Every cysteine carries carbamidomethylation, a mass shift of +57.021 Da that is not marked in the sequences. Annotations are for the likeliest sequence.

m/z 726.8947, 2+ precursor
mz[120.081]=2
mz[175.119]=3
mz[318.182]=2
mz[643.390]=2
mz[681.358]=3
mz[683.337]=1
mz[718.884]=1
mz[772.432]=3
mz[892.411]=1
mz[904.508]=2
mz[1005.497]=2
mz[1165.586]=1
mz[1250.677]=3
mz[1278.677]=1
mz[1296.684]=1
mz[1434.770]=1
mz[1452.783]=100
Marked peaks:
ion	m/z
y1 +R	175.119
y5	643.390
y6 +E	772.432
b3 +GLF	318.182
b6 +IID(na)	681.358
b10	1165.586
b11 +L	1278.677
y7-NH3	892.411
y8-NH3	1005.497
a11	1250.677
precursor	1452.783
F immonium	120.081
ID: GLFIIDELQNLR and a sodium ion in place of a proton (+21.982 Da), position not fixed by the fragments
Confidence: weak, 40%

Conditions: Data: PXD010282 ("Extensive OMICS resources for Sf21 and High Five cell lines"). Organisms in this study: Spodoptera frugiperda and Trichoplusia ni. The peptides result from digestion with trypsin. These are deconvoluted peaks, so an ion of higher charge, the precursor included, can appear at its 1+ m/z.